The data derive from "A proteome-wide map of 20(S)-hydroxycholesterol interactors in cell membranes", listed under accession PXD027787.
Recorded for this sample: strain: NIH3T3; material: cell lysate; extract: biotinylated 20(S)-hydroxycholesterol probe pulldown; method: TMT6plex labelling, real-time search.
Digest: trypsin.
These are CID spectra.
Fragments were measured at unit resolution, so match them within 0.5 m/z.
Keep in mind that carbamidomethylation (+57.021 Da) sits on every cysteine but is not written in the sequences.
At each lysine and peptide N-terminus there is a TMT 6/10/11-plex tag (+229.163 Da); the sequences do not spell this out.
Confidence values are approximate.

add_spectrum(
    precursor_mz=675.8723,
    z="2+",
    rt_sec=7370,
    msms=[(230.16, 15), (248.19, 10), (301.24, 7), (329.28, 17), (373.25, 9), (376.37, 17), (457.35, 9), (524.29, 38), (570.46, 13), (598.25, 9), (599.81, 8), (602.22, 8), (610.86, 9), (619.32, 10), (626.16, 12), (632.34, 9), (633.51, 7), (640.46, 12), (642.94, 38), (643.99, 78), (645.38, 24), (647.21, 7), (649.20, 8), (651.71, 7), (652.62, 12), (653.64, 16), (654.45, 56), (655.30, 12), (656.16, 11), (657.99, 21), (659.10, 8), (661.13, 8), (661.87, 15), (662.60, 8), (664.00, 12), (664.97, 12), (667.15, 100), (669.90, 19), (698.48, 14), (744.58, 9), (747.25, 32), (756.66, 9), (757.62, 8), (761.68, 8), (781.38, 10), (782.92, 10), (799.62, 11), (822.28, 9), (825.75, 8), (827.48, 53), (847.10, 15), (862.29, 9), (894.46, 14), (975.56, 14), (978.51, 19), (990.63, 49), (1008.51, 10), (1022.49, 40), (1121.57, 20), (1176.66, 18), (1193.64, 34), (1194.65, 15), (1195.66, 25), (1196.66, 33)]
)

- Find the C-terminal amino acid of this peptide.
  Arginine, i.e. R.

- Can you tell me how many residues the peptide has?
  The peptide has 8 residues.

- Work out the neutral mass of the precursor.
  1349.730 Da; that is (m/z − 1.00728) times 2.

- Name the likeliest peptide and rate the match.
  VQLQEYWR [0.99]

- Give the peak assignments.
  524.29  y3
781.38  y5
894.46  y6
1022.49  y7
329.28  b1
457.35  b2
570.46  b3
698.48  b4
827.48  b5
990.63  b6
1176.66  b7
301.24  a1
667.15  prec-H2O++

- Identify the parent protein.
  CDP-diacylglycerol--glycerol-3-phosphate 3-phosphatidyltransferase, mitochondrial (Pgs1, Q8BHF7), residues 449 to 456.

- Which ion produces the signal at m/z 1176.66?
  That peak, m/z 1176.66, is b7: the first 7 residues (VQLQEYW), charge 1+.

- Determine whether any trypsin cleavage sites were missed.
  Zero.

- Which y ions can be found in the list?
  y3, y5, y6 and y7.